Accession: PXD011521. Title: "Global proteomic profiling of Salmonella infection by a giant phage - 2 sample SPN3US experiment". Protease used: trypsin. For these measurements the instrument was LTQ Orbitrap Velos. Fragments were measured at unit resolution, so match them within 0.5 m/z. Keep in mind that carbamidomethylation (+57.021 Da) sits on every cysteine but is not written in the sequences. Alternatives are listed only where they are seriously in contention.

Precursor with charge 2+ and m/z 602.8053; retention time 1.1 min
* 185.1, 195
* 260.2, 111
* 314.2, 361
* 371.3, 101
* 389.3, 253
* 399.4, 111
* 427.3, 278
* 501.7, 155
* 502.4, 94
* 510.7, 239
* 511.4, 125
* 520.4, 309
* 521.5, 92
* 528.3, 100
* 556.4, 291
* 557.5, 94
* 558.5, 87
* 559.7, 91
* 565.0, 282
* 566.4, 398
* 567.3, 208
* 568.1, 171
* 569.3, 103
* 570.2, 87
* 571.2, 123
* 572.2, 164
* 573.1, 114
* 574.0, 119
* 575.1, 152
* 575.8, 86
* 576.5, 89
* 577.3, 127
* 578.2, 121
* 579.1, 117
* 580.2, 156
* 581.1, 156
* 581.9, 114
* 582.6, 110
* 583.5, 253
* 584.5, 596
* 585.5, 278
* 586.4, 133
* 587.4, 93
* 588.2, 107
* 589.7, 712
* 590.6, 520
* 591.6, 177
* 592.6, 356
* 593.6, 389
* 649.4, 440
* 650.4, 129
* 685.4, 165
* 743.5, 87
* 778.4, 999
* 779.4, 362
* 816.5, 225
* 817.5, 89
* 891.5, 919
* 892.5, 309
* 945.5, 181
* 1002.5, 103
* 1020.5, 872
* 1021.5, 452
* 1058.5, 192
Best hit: ALEIEEMQ(+0.98)LK - very high, 99%
Formula: C52H89N11O19S | Monoisotopic mass: 1203.6057 Da | Intensity explained: 53% | Cleavages seen: 8 of 9 | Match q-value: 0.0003
Peak annotations:
* 185.1, 195 b2+
* 260.2, 111 y2+
* 314.2, 361 b3+
* 371.3, 101 y3-H2O+
* 389.3, 253 y3+
* 399.4, 111 a4+
* 427.3, 278 b4+
* 501.7, 155 ?
* 502.4, 94 ?
* 510.7, 239 ?
* 511.4, 125 ?
* 520.4, 309 y4+
* 521.5, 92 y4+ 13C
* 528.3, 100 a5+
* 556.4, 291 b5+
* 557.5, 94 b5+ 13C
* 558.5, 87 ?
* 559.7, 91 ?
* 565.0, 282 ?
* 566.4, 398 ?
* 567.3, 208 ?
* 568.1, 171 ?
* 569.3, 103 ?
* 570.2, 87 ?
* 571.2, 123 ?
* 572.2, 164 ?
* 573.1, 114 ?
* 574.0, 119 ?
* 575.1, 152 ?
* 575.8, 86 ?
* 576.5, 89 ?
* 577.3, 127 ?
* 578.2, 121 ?
* 579.1, 117 ?
* 580.2, 156 ?
* 581.1, 156 ?
* 581.9, 114 ?
* 582.6, 110 ?
* 583.5, 253 ?
* 584.5, 596 ?
* 585.5, 278 ?
* 586.4, 133 ?
* 587.4, 93 ?
* 588.2, 107 ?
* 589.7, 712 ?
* 590.6, 520 ?
* 591.6, 177 ?
* 592.6, 356 ?
* 593.6, 389 p-H2O++
* 649.4, 440 y5+
* 650.4, 129 y5+ 13C
* 685.4, 165 b6+
* 743.5, 87 ?
* 778.4, 999 y6+
* 779.4, 362 y6+ 13C
* 816.5, 225 b7+
* 817.5, 89 b7+ 13C
* 891.5, 919 y7+
* 892.5, 309 y7+ 13C
* 945.5, 181 b8+
* 1002.5, 103 y8-H2O+
* 1020.5, 872 y8+
* 1021.5, 452 y8+ 13C
* 1058.5, 192 b9+